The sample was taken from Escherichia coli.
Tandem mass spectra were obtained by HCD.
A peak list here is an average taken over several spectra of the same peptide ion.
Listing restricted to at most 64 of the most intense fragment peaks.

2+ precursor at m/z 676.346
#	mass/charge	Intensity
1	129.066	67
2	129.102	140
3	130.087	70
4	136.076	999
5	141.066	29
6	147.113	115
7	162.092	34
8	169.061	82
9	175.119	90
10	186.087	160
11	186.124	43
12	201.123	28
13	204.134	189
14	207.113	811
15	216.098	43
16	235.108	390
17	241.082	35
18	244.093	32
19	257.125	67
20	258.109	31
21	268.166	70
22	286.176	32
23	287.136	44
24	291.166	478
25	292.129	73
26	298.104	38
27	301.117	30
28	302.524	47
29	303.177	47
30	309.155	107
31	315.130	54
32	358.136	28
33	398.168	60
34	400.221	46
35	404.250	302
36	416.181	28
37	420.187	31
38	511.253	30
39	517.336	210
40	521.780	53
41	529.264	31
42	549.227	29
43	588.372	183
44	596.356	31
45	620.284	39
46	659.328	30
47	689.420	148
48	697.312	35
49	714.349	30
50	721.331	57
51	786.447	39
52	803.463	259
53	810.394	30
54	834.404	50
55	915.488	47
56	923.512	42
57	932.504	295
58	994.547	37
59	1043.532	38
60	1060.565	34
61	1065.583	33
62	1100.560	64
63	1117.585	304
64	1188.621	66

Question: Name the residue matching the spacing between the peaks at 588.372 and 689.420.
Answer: The peaks are 101.048 apart, matching threonine (T) with residue mass 101.048.

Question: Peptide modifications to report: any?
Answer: None to report.

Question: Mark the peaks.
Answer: internal-AG 129.066, y1-H2O 129.102, y1-NH3 130.087, immonium Y 136.076, y1 147.113, internal-GQ 186.087, y2-H2O 186.124, internal-LS 201.123, y2 204.134, a2 207.113, internal-NT 216.098, b2 235.108, internal-EN 244.093, internal-AGQ 257.125, internal-QE 258.109, y6-NH3++ 286.176, internal-NTA 287.136, y3 291.166, b3 292.129, internal-GQE 315.130, internal-NTAL 400.221, y4 404.250, internal-ENTA 416.181, b4 420.187, y5 517.336, y10-H2O++ 521.780, b5 549.227, y6 588.372, y7 689.420, y8 803.463, y9 932.504, y10 1060.565, y11-NH3 1100.560, y11 1117.585, y12 1188.621

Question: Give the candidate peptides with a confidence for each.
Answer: YAGQENTALLSGK
Chance of being right: 0.99

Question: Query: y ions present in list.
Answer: y1, y2, y3, y4, y5, y6, y7, y8, y9, y10, y11 and y12.

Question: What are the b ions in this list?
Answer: b2, b3, b4 and b5.

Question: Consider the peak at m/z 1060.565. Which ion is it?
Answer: The peak at m/z 1060.565 is y10: the last 10 residues (QENTALLSGK), charge 1+.